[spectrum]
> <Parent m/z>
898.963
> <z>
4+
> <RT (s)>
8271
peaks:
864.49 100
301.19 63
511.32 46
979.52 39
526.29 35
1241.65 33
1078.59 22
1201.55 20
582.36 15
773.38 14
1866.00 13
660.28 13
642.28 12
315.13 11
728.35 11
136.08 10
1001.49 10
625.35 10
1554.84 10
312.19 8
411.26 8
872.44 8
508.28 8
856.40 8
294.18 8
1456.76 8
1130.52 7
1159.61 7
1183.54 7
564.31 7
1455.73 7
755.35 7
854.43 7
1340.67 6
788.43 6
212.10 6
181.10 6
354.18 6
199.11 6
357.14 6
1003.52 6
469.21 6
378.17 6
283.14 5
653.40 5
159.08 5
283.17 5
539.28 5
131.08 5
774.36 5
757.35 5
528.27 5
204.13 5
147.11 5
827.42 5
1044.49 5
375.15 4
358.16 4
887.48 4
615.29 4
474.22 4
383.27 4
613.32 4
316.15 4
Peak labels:
ion	m/z
a2	131.08
immonium Y	136.08
y1	147.11
b2	159.08
int. PT-H2O	181.10
int. PT	199.11
y2	204.13
int. PN	212.10
int. PNA	283.14
y6-NH3²⁺	283.17
int. PTI-H2O	294.18
y3	301.19
int. PTI	312.19
int. AQD	315.13
int. SEV	316.15
int. PNAA	354.18
b4-H2O	357.14
int. VEE	358.16
b4	375.15
int. DVY	378.17
int. VPTI	411.26
b5	474.22
y5	511.32
int. PTIVD	526.29
int. PNAAPL	564.31
y6	582.36
int. PTIVDV	625.35
b7-H2O	642.28
y7	653.40
b7	660.28
b8-H2O	755.35
b9-H2O	854.43
y9	864.49
b9	872.44
y10	979.52
y11	1078.59
b11	1130.52
b12-H2O	1183.54
b12	1201.55
y12	1241.65
y18	1866.00
Likeliest peptide: SASEVDAIVEEALAQDVPTIVDVYVDPNAAPLPGK
How sure: near certain, 99%
PTMs: none
Matched intensity: 80%
Bond coverage: 18 of 34
Precursor neutral mass: 3591.823 Da

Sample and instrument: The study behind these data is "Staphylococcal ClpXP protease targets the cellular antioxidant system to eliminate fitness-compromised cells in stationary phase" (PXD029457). The sample under study is from Staphylococcus aureus. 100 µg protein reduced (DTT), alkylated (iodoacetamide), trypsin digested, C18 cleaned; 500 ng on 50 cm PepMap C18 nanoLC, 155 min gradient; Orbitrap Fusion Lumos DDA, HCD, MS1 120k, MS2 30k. Protease: trypsin. MS/MS acquired on Orbitrap Fusion Lumos.